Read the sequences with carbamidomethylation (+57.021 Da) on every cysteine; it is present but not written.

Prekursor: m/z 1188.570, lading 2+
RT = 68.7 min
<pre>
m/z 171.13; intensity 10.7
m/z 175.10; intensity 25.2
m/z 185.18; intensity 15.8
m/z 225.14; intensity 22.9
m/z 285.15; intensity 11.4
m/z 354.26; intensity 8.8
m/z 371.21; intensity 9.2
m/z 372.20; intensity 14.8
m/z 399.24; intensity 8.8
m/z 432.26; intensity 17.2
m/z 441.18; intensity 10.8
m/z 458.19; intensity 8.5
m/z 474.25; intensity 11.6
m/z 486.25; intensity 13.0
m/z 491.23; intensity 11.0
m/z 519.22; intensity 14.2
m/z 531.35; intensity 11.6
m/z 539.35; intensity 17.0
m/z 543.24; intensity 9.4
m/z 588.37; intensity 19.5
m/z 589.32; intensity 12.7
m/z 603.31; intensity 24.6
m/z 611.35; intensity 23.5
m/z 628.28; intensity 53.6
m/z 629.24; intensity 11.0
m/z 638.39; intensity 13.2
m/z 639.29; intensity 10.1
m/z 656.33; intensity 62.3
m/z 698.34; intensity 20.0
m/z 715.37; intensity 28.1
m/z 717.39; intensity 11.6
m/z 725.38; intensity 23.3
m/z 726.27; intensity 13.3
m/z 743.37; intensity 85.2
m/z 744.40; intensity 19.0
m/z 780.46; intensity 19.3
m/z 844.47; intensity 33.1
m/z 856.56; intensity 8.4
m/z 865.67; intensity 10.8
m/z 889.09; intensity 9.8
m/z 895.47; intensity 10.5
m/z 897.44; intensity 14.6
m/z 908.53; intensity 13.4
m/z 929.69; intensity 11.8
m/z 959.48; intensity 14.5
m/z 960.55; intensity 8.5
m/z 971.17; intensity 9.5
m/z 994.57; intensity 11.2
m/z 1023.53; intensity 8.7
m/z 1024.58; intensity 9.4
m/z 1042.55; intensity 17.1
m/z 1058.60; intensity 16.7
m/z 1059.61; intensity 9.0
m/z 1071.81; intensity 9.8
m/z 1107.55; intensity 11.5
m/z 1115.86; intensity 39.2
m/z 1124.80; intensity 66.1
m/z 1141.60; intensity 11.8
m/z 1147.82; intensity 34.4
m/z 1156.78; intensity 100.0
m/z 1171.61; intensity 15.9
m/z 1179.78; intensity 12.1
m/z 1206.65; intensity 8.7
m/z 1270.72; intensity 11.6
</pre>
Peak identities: [(175.10, "y1"), (603.31, "y5"), (908.53, "y8"), (1023.53, "y9"), (929.69, "y17++"), (171.13, "b2"), (372.20, "b4"), (519.22, "b5"), (656.33, "b6"), (743.37, "b7"), (1042.55, "b10"), (1141.60, "b11"), (354.26, "b4-H2O"), (638.39, "b6-H2O"), (725.38, "b7-H2O"), (491.23, "a5"), (715.37, "a7"), (628.28, "b12++ or a6"), (1179.78, "parent-H2O++"), (744.40, "b7 iso1")]
First choice: GISNFHSPSDVIVDASM[+15.9949]PAM[+15.9949]IR 0.99
Mods: oxidation on M17 and oxidation on M20 | Calculated monoisotopic mass: 2375.1250 Da | Protein: Isocitrate dehydrogenase [NADP] (MSMEG_1654, A0QSZ3) | Protein positions: 339-360 | Stretches of unproven order: G1-I2, S3-N4, P8-D10, I12-V13, A15-M17, P18-I21

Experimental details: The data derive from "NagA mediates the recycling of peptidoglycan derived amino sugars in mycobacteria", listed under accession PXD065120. The biological material was derived from Mycolicibacterium smegmatis. Conditions of this sample: material: whole cells; medium: Middlebrook 7H9; time: mid-exponential phase (OD600 0.8); genotype: nagA deletion mutant. Enzymatic digestion was performed using trypsin. The instrument in this experiment was Orbitrap Fusion. Fragment tolerance: 0.5 m/z.